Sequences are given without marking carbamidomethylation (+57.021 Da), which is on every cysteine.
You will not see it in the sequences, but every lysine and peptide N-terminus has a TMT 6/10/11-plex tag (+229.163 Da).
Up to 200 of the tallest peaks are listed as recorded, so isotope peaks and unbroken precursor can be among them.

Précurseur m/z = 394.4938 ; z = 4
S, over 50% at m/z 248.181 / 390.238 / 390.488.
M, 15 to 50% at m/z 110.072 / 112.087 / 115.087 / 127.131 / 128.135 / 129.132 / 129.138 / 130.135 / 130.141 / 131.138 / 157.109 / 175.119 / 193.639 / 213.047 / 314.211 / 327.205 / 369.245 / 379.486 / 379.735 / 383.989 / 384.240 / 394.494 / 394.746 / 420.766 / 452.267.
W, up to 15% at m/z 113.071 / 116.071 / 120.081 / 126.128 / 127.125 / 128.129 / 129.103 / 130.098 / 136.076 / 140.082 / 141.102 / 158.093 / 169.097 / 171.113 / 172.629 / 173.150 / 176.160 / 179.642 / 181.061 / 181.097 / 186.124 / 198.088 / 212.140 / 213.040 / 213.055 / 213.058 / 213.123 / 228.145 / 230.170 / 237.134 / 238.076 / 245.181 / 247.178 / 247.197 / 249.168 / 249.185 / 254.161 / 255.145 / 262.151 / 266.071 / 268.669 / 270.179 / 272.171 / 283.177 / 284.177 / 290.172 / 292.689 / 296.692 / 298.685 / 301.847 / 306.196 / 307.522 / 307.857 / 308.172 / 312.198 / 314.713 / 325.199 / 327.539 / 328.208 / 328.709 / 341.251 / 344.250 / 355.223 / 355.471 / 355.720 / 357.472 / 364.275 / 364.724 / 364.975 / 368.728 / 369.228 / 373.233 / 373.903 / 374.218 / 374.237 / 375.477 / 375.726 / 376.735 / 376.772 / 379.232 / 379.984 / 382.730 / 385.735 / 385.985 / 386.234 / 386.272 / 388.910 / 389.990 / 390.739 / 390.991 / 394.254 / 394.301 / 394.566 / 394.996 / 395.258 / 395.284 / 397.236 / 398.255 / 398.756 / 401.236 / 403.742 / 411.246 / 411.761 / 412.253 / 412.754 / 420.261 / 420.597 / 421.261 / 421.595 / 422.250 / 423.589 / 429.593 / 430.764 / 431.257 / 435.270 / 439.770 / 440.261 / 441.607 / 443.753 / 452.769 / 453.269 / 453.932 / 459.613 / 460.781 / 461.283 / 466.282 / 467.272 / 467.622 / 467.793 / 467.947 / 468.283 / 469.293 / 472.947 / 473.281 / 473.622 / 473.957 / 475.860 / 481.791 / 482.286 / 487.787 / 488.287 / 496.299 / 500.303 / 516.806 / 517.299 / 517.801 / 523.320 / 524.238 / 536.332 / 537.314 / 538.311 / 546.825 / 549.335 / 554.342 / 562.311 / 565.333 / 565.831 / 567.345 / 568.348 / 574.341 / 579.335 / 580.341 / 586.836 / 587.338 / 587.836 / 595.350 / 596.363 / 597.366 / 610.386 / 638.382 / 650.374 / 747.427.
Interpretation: RPTAPARPARPR
Estimated probability: 99%
Modified residues: only the fixed ones; Elemental formula: C65[13C]4H120N25[15N]O16; Mass error: -1.2 ppm; Bonds covered: 9 of 11; Observed mass: 1573.946 Da
Annotated peaks: y1+ at 175.119, y2+ at 272.171, y5+ at 596.363, y5++ at 298.685, y8++ at 460.781, y8+++ at 307.522, y9++ at 496.299, y10++ at 546.825, y11++ at 595.350, y11+++ at 397.236, b1+ at 386.272, b1++ at 193.639, b3++ at 292.689, b5++ at 376.735, b6++ at 412.253, b7+++ at 327.205, b10+++ at 435.270, b11+++ at 467.622, y1-H2O+ at 157.109, y1-NH3+ at 158.093, y2-H2O+ at 254.161, y2-NH3+ at 255.145, y3-NH3+ at 411.246, y4-NH3+ at 482.286, y5-NH3+ at 579.335, y5-NH3++ at 290.172, y8-NH3++ at 452.267, y9-NH3++ at 487.787, y11-NH3++ at 586.836, b3-NH3+ at 567.345, b4-NH3+ at 638.382, b6-NH3++ at 403.742, b7-NH3++ at 481.791, parent-H2O++++ at 389.990, parent-NH3++++ at 390.238, parent++++ at 394.494, int PAR at 325.199, int PARP at 422.250, imm(R-NH3) at 112.087, whole tag at 230.170, reporter at 126.128, reporter at 127.125, reporter at 127.131, reporter at 128.129, reporter at 128.135, reporter at 129.132, reporter at 129.138, reporter at 130.135, reporter at 130.141, reporter at 131.138, y8+++ isotope at 307.857, b7+++ isotope at 327.539, parent-NH3++++ isotope at 390.488, parent-NH3++++ 2nd isotope at 390.739, parent-NH3++++ 3rd isotope at 390.991, parent++++ isotope at 394.746, parent++++ 2nd isotope at 394.996, b6++ isotope at 412.754, y8-NH3++ isotope at 452.769, y8-NH3++ 2nd isotope at 453.269, y8++ isotope at 461.283, y9-NH3++ isotope at 488.287, b3-NH3+ isotope at 568.348, y5-NH3+ isotope at 580.341, y11-NH3++ isotope at 587.338, y11-NH3++ 2nd isotope at 587.836, y5+ isotope at 597.366

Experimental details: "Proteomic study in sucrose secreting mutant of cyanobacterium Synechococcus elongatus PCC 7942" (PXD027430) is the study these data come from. In terms of species, the sample is from Synechococcus elongatus PCC 7942 = FACHB-805. The sample: strain: PCC 7942. Proteins were subjected to digestion with trypsin. Run on Q Exactive HF.